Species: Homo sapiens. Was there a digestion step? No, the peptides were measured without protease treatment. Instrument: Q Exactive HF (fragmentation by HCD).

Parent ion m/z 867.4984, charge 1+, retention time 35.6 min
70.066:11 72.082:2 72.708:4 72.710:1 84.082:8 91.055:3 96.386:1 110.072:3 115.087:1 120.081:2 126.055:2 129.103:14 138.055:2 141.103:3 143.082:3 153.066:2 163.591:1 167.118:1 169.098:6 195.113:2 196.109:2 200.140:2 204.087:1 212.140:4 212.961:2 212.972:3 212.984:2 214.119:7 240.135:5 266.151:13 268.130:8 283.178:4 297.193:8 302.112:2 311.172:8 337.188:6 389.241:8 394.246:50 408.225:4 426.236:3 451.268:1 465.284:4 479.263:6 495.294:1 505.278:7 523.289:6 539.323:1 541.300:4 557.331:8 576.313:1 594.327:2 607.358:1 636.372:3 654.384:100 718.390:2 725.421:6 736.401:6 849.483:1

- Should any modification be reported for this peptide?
  The answer is no.

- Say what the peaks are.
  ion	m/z
y3 +KEI	389.241
y5 +PA	557.331
y6 +P	654.384
y7 +A	725.421
b2 +AA	143.082
b3 +A	214.119
b4 +P	311.172
b5 +P	408.225
b6 +A	479.263
b7 +K	607.358
b8 +E	736.401
y5-H2O	539.323
y6-H2O	636.372
b8-H2O	718.390
a2	115.087
a4	283.178
a6	451.268
parent-H2O	849.483
int(AP-CO)	141.103
int(PP-CO)	167.118
int(AP)	169.098
int(PP)	195.113
int(AK)	200.140
int(AAP)	240.135
int(APP)	266.151
int(PAK)	297.193
int(AAPP)	337.188
int(PPAK)	394.246
int(PAKE)	426.236
int(PPAKE)	523.289
immonium P	70.066
immonium K-NH3	84.082

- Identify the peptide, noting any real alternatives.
  * AAAPPAKEI [0.99]